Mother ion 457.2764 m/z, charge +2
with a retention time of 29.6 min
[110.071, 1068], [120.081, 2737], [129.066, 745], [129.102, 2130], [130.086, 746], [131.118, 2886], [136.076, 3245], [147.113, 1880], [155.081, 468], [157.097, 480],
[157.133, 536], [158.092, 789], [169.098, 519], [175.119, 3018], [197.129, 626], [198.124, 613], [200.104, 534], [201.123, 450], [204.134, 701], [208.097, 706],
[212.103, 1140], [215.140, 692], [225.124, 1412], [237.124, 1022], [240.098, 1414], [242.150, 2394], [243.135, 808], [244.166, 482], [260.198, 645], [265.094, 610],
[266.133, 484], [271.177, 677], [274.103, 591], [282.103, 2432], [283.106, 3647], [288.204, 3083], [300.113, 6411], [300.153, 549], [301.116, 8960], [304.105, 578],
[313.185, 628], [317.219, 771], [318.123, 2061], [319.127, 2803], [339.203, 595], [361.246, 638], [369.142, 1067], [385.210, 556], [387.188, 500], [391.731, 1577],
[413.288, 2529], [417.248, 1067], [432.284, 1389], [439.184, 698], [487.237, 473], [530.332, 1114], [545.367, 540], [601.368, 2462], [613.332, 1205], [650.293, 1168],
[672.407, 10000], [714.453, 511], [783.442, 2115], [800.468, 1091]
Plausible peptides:
* LQAAIELR [confident, 99%]
Modified residues: none
Monoisotopic mass: 912.5393 Da
Precursor mass error: -1.1 ppm
Share of listed intensity explained: 32%
Bond coverage: 7 of 7
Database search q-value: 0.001
From protein: ATP-dependent helicase brm (brm, P25439)
Observed mass: 912.538 Da
Order taken from the database: none
Annotation:
158.092: y1-NH3
175.119: y1
225.124: b2-NH3
242.150: b2
271.177: y2-NH3
288.204: y2
313.185: b3
385.210: AAIE internal
391.731: y7-H2O^2
417.248: y3
530.332: y4
601.368: y5
672.407: y6
783.442: y7-NH3
800.468: y7

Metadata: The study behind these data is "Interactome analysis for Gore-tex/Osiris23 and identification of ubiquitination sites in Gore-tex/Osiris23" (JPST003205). The sample was obtained from Drosophila melanogaster. S2 cells transfected with HA- or Flag-tagged Gox; RIPA lysis; immunoprecipitation with antibody magnetic beads; digestion; nanoLC C18 with LTQ-Orbitrap Velos Pro (CID, experiment 1) or Orbitrap Eclipse with Aurora column (HCD, experiments 2-3), data-dependent. Conditions of this sample: strain: Schneider 2 (S2) cells; material: cultured cells; medium: Sf-900II serum-free medium. Proteolysis: trypsin.